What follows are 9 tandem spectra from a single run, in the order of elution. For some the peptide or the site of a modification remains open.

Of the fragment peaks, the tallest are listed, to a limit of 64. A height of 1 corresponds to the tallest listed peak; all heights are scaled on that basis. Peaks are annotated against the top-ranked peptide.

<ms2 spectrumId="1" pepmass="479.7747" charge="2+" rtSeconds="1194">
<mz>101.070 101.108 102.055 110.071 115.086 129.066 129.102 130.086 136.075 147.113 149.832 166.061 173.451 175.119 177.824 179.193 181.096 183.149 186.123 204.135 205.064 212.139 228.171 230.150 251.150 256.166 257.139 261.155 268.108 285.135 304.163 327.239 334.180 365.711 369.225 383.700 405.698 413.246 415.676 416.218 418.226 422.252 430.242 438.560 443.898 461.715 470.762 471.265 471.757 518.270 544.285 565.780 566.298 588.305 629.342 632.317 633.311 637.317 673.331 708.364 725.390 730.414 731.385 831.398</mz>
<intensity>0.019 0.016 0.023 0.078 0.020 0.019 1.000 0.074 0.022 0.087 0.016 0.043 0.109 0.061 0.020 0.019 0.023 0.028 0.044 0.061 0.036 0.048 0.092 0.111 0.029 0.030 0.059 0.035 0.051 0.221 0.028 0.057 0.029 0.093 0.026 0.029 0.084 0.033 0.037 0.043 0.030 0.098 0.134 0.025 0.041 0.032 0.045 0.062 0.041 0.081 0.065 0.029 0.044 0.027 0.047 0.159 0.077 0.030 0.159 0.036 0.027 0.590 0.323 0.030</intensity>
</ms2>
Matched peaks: immonium Q at 101.070; immonium K at 101.108; y1 at 175.119; b4-H2O 2+ at 212.139; b2 at 228.171; b3 at 327.239; y8 2+ at 430.242; precursor-H2O 2+ at 470.762; precursor-NH3 2+ at 471.265; y5 at 518.270; y6 at 632.317; y7 at 731.385
First choice: VKVNGGTQR
Match probability: 75%
Could also be: anything else [25%]

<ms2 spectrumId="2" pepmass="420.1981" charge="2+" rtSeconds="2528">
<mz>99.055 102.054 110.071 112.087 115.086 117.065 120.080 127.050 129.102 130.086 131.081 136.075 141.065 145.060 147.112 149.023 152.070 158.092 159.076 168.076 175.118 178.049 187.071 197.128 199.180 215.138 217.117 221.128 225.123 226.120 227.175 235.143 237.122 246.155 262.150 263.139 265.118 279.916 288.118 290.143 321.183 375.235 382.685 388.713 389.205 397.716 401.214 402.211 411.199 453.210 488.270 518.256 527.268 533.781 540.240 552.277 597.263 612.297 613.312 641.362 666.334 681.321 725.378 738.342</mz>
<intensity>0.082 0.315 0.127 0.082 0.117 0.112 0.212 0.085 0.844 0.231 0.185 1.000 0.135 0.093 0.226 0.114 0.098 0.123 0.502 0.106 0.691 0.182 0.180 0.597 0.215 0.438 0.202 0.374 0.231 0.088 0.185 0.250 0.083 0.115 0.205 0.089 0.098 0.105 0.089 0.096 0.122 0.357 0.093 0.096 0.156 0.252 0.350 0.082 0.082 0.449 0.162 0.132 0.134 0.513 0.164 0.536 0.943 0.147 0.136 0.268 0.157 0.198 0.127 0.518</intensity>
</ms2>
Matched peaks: a1 at 102.054; immonium R-NH3 at 112.087; immonium Y at 136.075; y1-NH3 at 158.092; y1 at 175.118; a2 at 215.138; b2-H2O at 225.123; y2 at 290.143; precursor-H2O 2+ at 411.199; y3 at 453.210; y4 at 540.240; y5 at 597.263
First choice: ELGSYDR
Match probability: 80%
Could also be: anything else [20%]

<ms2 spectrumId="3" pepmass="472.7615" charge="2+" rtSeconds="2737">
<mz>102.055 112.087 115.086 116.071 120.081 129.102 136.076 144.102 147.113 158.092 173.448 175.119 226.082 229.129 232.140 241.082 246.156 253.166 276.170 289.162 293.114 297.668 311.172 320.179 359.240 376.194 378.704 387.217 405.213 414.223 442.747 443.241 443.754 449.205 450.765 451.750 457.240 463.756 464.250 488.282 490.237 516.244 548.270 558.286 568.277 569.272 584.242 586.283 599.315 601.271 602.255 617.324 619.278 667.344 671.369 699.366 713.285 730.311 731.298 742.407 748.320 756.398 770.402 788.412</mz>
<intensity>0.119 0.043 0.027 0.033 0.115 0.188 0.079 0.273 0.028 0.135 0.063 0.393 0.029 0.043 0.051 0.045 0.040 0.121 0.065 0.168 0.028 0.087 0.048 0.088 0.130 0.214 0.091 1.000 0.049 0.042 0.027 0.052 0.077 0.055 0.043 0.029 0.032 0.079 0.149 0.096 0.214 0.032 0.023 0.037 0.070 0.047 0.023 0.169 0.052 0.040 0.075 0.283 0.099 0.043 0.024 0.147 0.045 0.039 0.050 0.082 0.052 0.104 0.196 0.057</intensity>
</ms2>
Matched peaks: none made
First choice: unidentified

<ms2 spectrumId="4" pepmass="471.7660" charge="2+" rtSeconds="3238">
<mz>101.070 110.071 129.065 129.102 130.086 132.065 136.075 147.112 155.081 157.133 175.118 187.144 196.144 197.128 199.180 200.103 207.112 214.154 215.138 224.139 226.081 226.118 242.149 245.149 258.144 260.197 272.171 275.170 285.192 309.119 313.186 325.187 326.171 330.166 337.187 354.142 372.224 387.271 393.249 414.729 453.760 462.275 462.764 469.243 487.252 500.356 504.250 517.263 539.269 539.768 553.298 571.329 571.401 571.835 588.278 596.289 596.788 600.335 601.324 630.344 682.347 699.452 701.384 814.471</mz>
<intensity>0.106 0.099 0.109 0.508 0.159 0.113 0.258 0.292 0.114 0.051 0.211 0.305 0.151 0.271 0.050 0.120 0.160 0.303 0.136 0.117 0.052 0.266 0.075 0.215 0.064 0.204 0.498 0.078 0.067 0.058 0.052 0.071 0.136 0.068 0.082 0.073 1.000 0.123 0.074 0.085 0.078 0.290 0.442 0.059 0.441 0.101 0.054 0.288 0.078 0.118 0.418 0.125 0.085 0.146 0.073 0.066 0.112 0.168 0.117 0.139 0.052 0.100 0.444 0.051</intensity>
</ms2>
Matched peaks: a1 at 101.070; y1-H2O at 129.102; y1-NH3 at 130.086; y1 at 147.112; internal IT-CO at 187.144; internal IT-H2O at 197.128; a2 at 214.154; internal IT at 215.138; b2-H2O at 224.139; internal PQ at 226.118; b2 at 242.149; y2-NH3 at 258.144; y2 at 275.170; b3-H2O at 325.187; b3-NH3 at 326.171; internal TID at 330.166; y3 at 372.224; precursor-H2O 2+ at 462.764; y4-H2O at 469.243; y4 at 487.252; b5-H2O at 553.298; y5 at 600.335; y6 at 701.384; y7 at 814.471
First choice: QITIDPQK
Match probability: 99%
Modifications: none
Bonds covered: 7 of 7
Protein: Polyribonucleotide nucleotidyltransferase (pnp, A0ABV1DCD6)
Location: 558-565

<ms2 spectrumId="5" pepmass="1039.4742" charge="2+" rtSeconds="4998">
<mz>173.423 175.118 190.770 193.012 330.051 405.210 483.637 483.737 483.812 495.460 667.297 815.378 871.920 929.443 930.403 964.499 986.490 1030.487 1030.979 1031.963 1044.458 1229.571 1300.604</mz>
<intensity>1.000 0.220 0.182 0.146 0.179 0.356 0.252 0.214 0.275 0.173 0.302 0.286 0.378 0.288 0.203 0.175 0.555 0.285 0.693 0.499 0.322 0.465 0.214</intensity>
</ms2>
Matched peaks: y1 at 175.118; y3 at 405.210; y5 at 667.297; y14 2+ at 815.378; y15 2+ at 871.920; y7 at 929.443; precursor-H2O 2+ at 1030.487; precursor-NH3 2+ at 1030.979; y8 at 1044.458; y10 at 1229.571; y11 at 1300.604
First choice: YGDLSNQAGKDYVFDTER
Match probability: 99%
Modifications: none
Bonds covered: 9 of 17
Protein: Arginine--tRNA ligase (argS, A0A3E2VFR1)
Location: 444-461

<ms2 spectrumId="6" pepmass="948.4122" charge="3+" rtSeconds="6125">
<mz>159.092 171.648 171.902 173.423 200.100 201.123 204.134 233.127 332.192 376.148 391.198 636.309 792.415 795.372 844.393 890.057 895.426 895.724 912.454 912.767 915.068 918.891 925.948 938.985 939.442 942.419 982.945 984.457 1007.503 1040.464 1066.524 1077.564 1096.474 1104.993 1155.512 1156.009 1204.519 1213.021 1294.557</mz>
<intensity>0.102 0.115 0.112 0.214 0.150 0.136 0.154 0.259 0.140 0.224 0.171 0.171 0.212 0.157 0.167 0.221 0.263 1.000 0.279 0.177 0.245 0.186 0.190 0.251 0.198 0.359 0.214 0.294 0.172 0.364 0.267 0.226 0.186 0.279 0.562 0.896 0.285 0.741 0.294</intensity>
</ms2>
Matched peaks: y2 at 204.134; internal PYD at 376.148; y23 3+ at 895.724; y16 2+ at 925.948; precursor-H2O 3+ at 942.419; y17 2+ at 982.945; y9 at 984.457; y18 2+ at 1040.464; y19-NH3 2+ at 1096.474; y19 2+ at 1104.993; y20 2+ at 1155.512; y20 2+ M+1 at 1156.009; y21-NH3 2+ at 1204.519; y21 2+ at 1213.021; y22 2+ at 1294.557
First choice: TGPYDTEDNFDDFVKDHQDEIASGK
Match probability: 90%
Modifications: none
Bonds covered: 10 of 24
Protein: Cell wall-binding repeat protein (CLOSTASPAR_01069, C0CVR6)
Location: 342-366

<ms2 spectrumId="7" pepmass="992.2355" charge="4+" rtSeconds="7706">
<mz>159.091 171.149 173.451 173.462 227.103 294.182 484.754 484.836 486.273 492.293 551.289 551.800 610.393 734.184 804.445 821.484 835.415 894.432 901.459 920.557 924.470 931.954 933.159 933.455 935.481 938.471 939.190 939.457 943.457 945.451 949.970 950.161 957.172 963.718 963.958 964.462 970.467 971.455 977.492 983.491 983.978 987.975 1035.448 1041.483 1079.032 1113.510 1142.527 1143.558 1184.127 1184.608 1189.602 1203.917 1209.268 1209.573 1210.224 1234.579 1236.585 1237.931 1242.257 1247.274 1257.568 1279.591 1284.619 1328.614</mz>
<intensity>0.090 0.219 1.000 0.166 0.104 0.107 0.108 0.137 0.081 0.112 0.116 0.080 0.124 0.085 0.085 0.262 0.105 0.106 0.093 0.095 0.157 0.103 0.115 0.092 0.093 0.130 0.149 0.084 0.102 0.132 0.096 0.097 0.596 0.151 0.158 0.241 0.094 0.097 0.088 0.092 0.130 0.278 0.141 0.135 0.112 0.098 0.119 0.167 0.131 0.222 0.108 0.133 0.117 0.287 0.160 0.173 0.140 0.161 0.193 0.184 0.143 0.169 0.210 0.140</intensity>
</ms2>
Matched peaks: none made
First choice: no confident match

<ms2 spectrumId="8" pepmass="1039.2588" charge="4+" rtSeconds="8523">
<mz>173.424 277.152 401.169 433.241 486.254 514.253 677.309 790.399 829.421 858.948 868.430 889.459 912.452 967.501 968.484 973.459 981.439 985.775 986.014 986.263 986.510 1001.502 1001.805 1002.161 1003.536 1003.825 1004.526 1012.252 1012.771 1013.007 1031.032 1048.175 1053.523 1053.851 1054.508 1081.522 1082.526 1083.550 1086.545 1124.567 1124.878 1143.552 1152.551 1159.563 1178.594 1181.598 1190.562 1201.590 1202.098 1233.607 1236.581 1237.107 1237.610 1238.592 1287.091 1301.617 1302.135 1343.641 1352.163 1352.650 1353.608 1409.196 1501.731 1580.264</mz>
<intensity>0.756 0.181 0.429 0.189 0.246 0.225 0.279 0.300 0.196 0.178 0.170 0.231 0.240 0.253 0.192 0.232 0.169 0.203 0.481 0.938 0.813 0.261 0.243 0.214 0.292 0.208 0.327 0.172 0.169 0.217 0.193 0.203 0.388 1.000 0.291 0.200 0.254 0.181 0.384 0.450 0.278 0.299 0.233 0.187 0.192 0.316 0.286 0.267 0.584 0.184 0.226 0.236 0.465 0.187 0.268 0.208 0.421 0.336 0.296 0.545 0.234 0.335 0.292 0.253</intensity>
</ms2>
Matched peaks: none made
First choice: unidentified

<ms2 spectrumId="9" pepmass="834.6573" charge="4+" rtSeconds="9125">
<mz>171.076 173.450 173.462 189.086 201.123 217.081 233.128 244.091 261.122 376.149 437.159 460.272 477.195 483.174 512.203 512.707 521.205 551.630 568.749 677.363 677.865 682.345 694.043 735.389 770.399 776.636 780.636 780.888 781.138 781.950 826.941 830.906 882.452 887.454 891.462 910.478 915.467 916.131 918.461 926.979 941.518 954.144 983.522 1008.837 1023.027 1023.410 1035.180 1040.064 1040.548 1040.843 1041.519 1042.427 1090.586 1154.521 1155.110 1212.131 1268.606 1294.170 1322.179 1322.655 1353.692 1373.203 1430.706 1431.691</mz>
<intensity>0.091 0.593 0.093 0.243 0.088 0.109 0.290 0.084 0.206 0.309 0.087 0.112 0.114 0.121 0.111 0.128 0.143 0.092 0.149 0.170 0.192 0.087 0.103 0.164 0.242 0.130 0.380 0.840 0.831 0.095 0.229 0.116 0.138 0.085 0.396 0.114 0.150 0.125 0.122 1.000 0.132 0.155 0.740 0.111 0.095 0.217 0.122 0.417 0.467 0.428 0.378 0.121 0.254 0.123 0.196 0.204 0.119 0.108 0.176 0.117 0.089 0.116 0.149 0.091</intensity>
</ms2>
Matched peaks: none made
First choice: no confident match

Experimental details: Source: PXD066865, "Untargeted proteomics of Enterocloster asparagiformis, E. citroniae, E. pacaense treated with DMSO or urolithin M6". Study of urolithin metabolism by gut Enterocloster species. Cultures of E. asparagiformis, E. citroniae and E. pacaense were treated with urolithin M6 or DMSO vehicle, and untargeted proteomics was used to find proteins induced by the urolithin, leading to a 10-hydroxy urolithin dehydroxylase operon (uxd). The sample: material: cell lysate; treatment: vehicle (DMSO); time: 4 h. Proteins were cut into peptides with trypsin. MS used: Orbitrap Fusion.